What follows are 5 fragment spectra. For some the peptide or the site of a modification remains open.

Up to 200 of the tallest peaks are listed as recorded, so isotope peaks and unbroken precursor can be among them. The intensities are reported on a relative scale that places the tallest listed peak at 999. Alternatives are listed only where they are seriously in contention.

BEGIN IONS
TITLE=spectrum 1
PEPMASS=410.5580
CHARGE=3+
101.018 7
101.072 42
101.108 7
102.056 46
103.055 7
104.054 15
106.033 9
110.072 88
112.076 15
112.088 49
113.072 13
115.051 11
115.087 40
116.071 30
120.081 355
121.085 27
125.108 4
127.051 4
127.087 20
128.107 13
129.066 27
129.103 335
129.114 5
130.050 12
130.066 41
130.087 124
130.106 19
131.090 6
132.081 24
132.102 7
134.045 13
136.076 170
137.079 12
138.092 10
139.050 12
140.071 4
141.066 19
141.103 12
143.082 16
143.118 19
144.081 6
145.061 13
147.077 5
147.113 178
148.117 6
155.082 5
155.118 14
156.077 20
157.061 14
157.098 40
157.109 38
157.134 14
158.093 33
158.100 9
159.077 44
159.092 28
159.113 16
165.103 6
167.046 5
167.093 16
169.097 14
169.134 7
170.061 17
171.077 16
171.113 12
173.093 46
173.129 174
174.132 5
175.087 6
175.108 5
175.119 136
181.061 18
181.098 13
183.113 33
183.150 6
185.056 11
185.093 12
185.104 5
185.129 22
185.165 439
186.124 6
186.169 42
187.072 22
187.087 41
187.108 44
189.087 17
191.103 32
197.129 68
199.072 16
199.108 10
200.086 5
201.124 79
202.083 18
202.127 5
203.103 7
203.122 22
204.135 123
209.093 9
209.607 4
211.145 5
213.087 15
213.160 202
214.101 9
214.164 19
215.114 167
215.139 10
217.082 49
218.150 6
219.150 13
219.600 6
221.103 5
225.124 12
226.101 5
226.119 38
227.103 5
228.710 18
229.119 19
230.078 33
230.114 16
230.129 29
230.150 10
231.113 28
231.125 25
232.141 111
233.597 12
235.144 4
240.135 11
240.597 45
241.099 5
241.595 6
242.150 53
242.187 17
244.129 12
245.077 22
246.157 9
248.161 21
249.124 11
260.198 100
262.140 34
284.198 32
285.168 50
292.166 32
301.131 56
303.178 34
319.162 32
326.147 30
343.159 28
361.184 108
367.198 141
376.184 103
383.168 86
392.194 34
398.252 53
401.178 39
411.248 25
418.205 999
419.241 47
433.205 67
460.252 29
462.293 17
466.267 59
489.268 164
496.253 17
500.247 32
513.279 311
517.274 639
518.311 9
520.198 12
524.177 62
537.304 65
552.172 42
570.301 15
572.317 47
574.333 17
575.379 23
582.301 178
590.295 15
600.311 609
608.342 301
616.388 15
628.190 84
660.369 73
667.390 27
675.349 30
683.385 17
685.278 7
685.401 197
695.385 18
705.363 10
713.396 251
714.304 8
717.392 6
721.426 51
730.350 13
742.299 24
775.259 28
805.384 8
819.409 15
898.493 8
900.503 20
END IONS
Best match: RQLDSIVGE[+57.0215]R
Confidence: 75%
Alternative assignments: another sequence or form (prob. 25%)
Measured neutral mass: 1228.652 Da
Ion assignments:
| m/z | ion |
|---|---|
| 101.072 | imm. Q |
| 112.088 | imm. R-NH3 |
| 129.114 | a1 |
| 157.109 | y1-H2O |
| 158.093 | y1-NH3 |
| 175.119 | y1 |
| 181.098 | y2²⁺ |
| 209.607 | y3²⁺ |
| 285.168 | b2 |
| 361.184 | y2 |
| 398.252 | b3 |
| 401.178 | y3-NH3 |
| 418.205 | y3 |
| 496.253 | b4-NH3 |
| 500.247 | y4-NH3 |
| 513.279 | b4 |
| 517.274 | y4 |
| 572.317 | a5 |
| 582.301 | b5-H2O |
| 600.311 | b5 |
| 685.401 | a6 |
| 695.385 | b6-H2O |
| 713.396 | b6 |
| 717.392 | y6 |

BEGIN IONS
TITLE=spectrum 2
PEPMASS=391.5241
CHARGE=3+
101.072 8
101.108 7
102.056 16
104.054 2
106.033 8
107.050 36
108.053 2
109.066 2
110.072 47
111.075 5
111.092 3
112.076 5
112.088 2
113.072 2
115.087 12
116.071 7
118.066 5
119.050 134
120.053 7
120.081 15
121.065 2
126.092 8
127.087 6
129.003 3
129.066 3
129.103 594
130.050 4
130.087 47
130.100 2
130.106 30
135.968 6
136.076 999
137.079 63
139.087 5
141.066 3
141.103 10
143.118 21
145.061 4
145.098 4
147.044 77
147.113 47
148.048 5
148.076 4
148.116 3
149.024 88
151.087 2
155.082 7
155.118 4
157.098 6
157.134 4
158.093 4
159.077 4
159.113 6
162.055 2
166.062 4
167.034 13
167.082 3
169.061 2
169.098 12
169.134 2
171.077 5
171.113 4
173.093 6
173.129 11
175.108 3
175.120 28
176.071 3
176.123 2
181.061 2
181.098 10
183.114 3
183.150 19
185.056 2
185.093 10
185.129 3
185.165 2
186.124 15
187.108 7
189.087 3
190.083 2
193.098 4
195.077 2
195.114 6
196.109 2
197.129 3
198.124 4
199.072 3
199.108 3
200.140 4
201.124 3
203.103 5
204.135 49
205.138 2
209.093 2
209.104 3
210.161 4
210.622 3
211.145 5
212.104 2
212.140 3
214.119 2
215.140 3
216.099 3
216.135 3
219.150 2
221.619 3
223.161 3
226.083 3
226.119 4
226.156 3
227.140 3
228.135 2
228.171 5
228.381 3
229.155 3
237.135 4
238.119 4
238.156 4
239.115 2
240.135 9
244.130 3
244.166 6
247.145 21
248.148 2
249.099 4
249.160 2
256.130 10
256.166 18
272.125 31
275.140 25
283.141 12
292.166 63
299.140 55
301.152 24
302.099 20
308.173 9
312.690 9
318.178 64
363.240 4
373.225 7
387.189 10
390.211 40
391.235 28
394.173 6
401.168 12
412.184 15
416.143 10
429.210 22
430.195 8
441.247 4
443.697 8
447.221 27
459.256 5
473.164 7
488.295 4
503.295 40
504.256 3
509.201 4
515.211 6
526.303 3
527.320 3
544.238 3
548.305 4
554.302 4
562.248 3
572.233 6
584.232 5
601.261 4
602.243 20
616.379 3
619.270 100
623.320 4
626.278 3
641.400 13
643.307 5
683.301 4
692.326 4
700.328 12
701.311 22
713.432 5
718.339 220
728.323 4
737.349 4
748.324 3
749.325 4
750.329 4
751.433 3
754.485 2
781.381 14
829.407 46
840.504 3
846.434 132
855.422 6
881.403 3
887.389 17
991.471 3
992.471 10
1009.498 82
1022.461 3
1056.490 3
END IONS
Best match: YYKVD[+57.0215]ENGK
Confidence: 75%
Alternative assignments: another sequence or form (prob. 25%)
Measured neutral mass: 1171.550 Da
Ion assignments:
| m/z | ion |
|---|---|
| 101.108 | imm. K |
| 102.056 | imm. E |
| 129.103 | y1-H2O |
| 130.087 | y1-NH3 |
| 136.076 | imm. Y |
| 137.079 | imm. Y M+1 |
| 147.113 | y1 |
| 148.116 | y1 M+1 |
| 186.124 | y2-H2O |
| 187.108 | y2-NH3 |
| 204.135 | y2 |
| 205.138 | y2 M+1 |
| 228.171 | internal KV |
| 244.130 | internal VD[+57.0215]-CO |
| 272.125 | internal VD[+57.0215] |
| 292.166 | internal YK |
| 299.140 | a2 |
| 301.152 | y3-NH3 |
| 302.099 | internal D[+57.0215]E |
| 318.178 | y3 |
| 391.235 | internal YKV |
| 401.168 | internal VD[+57.0215]E |
| 416.143 | internal D[+57.0215]EN |
| 429.210 | y4-H2O |
| 430.195 | y4-NH3 |
| 447.221 | y4 |
| 473.164 | internal D[+57.0215]ENG |
| 515.211 | internal VD[+57.0215]EN |
| 526.303 | a4 |
| 554.302 | b4 |
| 601.261 | y5-H2O |
| 602.243 | y5-NH3 |
| 619.270 | y5 |
| 700.328 | y6-H2O |
| 701.311 | y6-NH3 |
| 718.339 | y6 |
| 829.407 | y7-NH3 |
| 846.434 | y7 |
| 992.471 | y8-NH3 |
| 1009.498 | y8 |

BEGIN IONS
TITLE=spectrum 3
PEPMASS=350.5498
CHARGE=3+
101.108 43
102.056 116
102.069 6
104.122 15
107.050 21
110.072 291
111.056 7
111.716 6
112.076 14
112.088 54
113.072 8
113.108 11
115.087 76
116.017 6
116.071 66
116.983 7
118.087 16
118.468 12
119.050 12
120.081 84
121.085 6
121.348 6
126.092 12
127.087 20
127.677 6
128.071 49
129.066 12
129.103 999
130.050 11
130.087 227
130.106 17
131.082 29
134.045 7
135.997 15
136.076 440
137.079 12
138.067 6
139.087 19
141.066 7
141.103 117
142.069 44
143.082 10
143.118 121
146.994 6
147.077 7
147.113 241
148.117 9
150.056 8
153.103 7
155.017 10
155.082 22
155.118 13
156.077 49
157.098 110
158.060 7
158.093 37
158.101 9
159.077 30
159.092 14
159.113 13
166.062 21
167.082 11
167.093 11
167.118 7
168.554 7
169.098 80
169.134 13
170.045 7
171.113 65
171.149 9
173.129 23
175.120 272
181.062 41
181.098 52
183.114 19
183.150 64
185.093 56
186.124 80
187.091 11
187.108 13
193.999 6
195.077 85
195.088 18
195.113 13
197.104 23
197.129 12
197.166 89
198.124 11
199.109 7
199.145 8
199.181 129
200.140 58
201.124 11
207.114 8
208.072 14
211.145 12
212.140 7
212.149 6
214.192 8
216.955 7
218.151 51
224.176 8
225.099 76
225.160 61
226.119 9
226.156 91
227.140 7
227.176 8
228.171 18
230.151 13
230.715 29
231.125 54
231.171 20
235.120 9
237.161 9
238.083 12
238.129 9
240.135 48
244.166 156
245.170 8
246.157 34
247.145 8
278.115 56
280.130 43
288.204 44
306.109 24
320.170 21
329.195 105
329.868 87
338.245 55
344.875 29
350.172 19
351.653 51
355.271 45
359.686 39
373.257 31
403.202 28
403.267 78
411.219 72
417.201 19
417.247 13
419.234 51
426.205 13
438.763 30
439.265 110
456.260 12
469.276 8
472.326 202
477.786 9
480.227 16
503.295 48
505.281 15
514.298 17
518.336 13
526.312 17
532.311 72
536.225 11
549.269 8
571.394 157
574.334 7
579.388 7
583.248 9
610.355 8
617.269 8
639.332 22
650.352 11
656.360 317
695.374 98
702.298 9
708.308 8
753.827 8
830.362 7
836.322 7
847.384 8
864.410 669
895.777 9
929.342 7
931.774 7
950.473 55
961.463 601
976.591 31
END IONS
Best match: KLIYEK[+57.0215]AK
Confidence: 70%
Alternative assignments: another sequence or form (prob. 30%)
Measured neutral mass: 1048.628 Da
Ion assignments:
| m/z | ion |
|---|---|
| 101.108 | a1 |
| 102.056 | imm. E |
| 129.103 | y1-H2O |
| 130.087 | y1-NH3 |
| 130.106 | y1-H2O M+1 |
| 136.076 | imm. Y |
| 137.079 | imm. Y M+1 |
| 147.113 | y1 |
| 148.117 | y1 M+1 |
| 169.134 | b3-H2O²⁺ |
| 200.140 | y2-H2O |
| 201.124 | y2-NH3 |
| 214.192 | a2 |
| 218.151 | y2 |
| 224.176 | b2-H2O |
| 225.160 | b2-NH3 |
| 338.245 | b3-NH3 |
| 344.875 | precursor-NH3³⁺ |
| 355.271 | b3 |
| 403.267 | y3 |
| 514.298 | y4-H2O |
| 518.336 | b4 |
| 532.311 | y4 |
| 695.374 | y5 |

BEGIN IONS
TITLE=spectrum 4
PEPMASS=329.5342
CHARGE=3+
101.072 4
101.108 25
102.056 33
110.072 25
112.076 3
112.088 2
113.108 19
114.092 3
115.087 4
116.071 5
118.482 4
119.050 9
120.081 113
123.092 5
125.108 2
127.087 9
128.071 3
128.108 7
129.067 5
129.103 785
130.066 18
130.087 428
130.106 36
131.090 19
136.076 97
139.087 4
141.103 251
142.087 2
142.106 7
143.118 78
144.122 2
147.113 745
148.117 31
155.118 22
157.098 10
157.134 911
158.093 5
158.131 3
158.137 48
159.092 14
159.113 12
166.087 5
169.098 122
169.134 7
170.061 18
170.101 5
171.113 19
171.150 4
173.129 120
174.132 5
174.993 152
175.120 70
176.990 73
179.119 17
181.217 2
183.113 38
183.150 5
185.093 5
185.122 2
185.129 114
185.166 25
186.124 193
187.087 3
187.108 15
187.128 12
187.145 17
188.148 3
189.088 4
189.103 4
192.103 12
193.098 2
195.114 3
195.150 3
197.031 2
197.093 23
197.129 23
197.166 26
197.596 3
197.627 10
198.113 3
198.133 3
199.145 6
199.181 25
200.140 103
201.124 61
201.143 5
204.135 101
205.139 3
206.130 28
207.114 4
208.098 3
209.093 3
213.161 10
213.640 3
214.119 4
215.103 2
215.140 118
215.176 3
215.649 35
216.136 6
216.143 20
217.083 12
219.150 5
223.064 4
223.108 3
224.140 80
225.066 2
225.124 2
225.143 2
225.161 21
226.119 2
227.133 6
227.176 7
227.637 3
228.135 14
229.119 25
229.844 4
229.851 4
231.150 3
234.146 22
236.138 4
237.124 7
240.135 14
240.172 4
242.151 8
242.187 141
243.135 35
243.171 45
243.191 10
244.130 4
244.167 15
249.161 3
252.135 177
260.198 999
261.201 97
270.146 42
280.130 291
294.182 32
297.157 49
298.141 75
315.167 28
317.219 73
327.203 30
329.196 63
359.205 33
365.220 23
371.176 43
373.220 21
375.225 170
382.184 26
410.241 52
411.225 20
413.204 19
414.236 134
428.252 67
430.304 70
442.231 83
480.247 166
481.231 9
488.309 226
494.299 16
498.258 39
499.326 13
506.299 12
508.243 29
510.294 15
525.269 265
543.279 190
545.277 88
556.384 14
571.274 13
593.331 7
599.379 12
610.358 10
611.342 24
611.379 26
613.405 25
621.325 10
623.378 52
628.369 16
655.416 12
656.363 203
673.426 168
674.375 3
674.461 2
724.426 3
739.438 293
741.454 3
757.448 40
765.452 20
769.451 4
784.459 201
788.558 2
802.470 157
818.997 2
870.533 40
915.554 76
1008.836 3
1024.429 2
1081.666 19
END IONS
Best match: ALEK[+57.0215]IDLK
Confidence: 75%
Alternative assignments: another sequence or form (prob. 25%)
Measured neutral mass: 985.581 Da
Ion assignments:
| m/z | ion |
|---|---|
| 101.108 | imm. K |
| 102.056 | imm. E |
| 129.103 | y1-H2O |
| 130.087 | y1-NH3 |
| 130.106 | y1-H2O M+1 |
| 131.090 | y1-NH3 M+1 |
| 147.113 | y1 |
| 148.117 | y1 M+1 |
| 157.134 | a2 |
| 158.137 | a2 M+1 |
| 185.129 | b2 |
| 201.124 | internal ID-CO |
| 215.140 | internal LE-CO |
| 225.124 | internal LE-H2O |
| 229.119 | internal ID |
| 242.187 | y2-H2O |
| 243.135 | internal LE |
| 243.171 | y2-NH3 |
| 243.191 | y2-H2O M+1 |
| 260.198 | y2 |
| 261.201 | y2 M+1 |
| 297.157 | internal EK[+57.0215]-H2O |
| 315.167 | internal EK[+57.0215] |
| 375.225 | y3 |
| 410.241 | internal LEK[+57.0215]-H2O |
| 414.236 | internal K[+57.0215]ID |
| 428.252 | internal LEK[+57.0215] |
| 488.309 | y4 |
| 543.279 | internal EK[+57.0215]ID |
| 655.416 | y5-H2O |
| 673.426 | y5 |
| 784.459 | y6-H2O |
| 802.470 | y6 |
| 915.554 | y7 |

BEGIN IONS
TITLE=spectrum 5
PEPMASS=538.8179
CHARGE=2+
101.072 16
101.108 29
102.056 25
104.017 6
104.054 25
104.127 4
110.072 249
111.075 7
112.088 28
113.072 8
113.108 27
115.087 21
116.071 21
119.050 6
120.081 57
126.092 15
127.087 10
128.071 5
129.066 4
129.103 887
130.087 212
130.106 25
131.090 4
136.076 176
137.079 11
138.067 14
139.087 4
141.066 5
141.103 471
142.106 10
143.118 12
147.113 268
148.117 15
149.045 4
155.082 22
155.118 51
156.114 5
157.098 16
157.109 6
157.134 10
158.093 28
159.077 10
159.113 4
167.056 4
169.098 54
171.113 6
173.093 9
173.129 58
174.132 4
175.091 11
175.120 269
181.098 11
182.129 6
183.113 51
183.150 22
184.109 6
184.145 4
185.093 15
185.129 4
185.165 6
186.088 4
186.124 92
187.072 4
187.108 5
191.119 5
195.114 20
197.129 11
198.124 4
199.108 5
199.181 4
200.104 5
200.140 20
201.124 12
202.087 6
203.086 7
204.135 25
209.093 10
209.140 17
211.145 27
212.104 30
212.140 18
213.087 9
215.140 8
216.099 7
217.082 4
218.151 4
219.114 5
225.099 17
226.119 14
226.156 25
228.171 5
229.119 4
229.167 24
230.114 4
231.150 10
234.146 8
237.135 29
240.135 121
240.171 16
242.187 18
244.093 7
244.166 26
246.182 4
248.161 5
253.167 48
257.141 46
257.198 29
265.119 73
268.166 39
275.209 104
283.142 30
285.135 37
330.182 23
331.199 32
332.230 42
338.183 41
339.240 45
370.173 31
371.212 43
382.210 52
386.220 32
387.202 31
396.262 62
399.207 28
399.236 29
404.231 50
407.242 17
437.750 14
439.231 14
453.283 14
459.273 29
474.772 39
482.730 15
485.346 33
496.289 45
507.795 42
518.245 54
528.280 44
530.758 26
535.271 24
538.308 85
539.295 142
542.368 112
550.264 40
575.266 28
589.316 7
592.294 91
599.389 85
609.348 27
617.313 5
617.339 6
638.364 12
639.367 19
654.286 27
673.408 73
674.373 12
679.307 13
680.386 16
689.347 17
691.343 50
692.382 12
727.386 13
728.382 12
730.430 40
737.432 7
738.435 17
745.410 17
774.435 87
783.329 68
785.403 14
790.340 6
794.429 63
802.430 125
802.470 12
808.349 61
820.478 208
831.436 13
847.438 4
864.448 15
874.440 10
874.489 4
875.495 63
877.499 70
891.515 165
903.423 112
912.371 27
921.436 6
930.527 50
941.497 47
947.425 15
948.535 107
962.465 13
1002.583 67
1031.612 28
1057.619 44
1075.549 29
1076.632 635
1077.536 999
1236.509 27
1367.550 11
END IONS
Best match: K[+57.0215]AFMGPLKK
Confidence: 75%
Alternative assignments: another sequence or form (prob. 25%)
Measured neutral mass: 1075.621 Da
Ion assignments:
| m/z | ion |
|---|---|
| 101.108 | imm. K |
| 104.054 | imm. M |
| 120.081 | imm. F |
| 129.103 | y1-H2O |
| 130.087 | y1-NH3 |
| 130.106 | y1-H2O M+1 |
| 131.090 | y1-NH3 M+1 |
| 147.113 | y1 |
| 148.117 | y1 M+1 |
| 229.167 | a2 |
| 240.135 | b2-NH3 |
| 257.198 | y2-H2O |
| 268.166 | internal GPL |
| 275.209 | y2 |
| 339.240 | internal PLK |
| 386.220 | b3-H2O |
| 387.202 | b3-NH3 |
| 396.262 | internal GPLK |
| 399.207 | internal MGPL |
| 404.231 | b3 |
| 437.750 | y8-NH3²⁺ |
| 485.346 | y4 |
| 518.245 | b4-NH3 |
| 535.271 | b4 |
| 542.368 | y5 |
| 575.266 | b5-NH3 |
| 592.294 | b5 |
| 673.408 | y6 |
| 689.347 | b6 |
| 774.435 | a7 |
| 785.403 | b7-NH3 |
| 802.430 | b7 |
| 820.478 | y7 |
| 874.489 | y8-NH3 |
| 891.515 | y8 |
| 930.527 | b8 |
| 1076.632 | precursor |

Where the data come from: The sample was prepared from Mus musculus. The proteins were cleaved with trypsin. The instrument was Q Exactive HF. Charge deconvolution was applied to those fragments whose charge was readable.